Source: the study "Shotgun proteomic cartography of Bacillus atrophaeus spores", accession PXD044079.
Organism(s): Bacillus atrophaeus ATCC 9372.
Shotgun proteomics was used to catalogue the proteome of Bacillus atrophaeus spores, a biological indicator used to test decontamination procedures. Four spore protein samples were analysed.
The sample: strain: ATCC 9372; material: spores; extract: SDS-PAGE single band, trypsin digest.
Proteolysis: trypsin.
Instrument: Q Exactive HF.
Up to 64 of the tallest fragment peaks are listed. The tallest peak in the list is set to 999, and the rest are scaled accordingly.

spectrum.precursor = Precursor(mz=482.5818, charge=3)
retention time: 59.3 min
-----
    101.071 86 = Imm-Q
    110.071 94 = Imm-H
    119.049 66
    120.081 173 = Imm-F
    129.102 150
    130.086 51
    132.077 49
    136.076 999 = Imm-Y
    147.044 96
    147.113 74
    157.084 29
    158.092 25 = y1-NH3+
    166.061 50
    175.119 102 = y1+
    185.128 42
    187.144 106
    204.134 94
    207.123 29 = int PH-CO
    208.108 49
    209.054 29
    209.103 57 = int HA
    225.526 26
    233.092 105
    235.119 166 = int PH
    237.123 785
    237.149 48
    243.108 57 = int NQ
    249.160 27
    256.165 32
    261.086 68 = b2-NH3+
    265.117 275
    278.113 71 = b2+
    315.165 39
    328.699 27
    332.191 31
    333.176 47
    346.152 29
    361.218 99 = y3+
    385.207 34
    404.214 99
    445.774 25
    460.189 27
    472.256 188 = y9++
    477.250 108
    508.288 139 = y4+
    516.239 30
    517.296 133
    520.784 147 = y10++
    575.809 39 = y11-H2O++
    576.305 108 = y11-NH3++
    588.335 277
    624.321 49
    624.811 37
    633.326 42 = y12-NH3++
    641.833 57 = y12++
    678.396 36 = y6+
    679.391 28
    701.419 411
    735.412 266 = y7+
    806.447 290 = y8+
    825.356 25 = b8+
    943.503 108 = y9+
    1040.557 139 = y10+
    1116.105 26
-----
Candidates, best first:
  YNQPHAGGLFSVR	99%
Formula: C65H96N20O18 | Monoisotopic mass: 1444.7211 Da | Precursor error: +1.7 ppm | Share of listed intensity explained: 50% | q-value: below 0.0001 | Protein match: SMP-30/Gluconolactonase/LRE-like region domain-containing protein (BATR1942_14525, A0ABM5M1B8) | Location: 265-277 | Order not shown by the fragments: S11-V12